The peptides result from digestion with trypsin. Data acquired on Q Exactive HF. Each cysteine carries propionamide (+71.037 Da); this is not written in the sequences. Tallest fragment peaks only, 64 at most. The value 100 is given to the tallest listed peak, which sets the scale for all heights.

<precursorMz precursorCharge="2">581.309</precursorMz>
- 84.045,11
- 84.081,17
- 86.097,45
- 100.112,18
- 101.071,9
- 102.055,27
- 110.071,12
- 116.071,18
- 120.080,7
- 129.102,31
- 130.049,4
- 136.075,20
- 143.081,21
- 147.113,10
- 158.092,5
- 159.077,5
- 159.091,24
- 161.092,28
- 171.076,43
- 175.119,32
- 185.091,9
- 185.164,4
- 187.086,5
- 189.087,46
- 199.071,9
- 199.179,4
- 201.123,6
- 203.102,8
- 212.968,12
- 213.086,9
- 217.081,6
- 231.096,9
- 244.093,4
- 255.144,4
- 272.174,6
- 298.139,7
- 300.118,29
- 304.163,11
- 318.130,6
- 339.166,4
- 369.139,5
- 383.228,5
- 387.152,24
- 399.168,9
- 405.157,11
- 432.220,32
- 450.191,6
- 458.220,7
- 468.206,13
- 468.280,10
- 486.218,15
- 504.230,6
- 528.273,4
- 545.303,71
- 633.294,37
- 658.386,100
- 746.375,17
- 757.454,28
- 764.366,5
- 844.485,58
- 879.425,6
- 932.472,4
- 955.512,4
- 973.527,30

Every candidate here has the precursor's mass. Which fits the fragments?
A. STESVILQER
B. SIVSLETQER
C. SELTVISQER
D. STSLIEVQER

STESVILQER, choice A.

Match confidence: near certain
Fragment assignments:
175.119,y(1)
304.163,y(2)
432.220,y(3)
545.303,y(4)
658.386,y(5)
757.454,y(6)
844.485,y(7)
973.527,y(8)
189.087,b(2)
318.130,b(3)
405.157,b(4)
504.230,b(5)
158.092,y(1)-NH3
528.273,y(4)-NH3
955.512,y(8)-H2O
171.076,b(2)-H2O
300.118,b(3)-H2O
387.152,b(4)-H2O
486.218,b(5)-H2O
161.092,a(2)
199.071,int ES-H2O
203.102,int TE-CO
213.086,int TE-H2O
217.081,int ES
231.096,int TE
84.045,imm. E-H2O
86.097,imm. L/I
101.071,imm. Q
102.055,imm. E